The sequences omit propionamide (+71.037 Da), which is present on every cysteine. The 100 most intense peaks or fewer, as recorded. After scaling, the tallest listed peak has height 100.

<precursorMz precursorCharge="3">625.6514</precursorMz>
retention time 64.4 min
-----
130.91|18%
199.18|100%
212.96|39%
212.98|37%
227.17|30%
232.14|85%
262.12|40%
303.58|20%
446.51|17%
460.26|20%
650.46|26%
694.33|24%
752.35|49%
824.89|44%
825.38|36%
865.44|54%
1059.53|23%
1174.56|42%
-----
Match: ILFNNVDGHLYELDGR
Est. probability: 0.99
Molecular formula: C84H127N23O26 | Calculated monoisotopic mass: 1873.9323 Da | Matched intensity: 78% | Cleavages seen: 8 of 15 | Protein match: Ubiquitin carboxyl-terminal hydrolase isozyme L1 (UCHL1, P23356) | Location: 192-207 | Protein's organism: Bos taurus | Specificity: one end was not made by the enzyme | Order not shown by the fragments: F3-N4, N5-V6, G8-H9, Y11-E12, L13-D14, G15-R16
Peak assignments: a2 (199.18), y2 (232.14), y7 (865.44), y6 (752.35), y14 2+ (824.89), y10 (1174.56), int FN (262.12), y14 2+ isotope (825.38), b2 (227.17), y12 2+ (694.33), y9 (1059.53), y4 (460.26)

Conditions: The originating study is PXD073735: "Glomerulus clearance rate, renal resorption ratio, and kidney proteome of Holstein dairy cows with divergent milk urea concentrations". Sampled organism(s): Bos taurus. Digested with trypsin. Acquisition instrument: Q Exactive HF.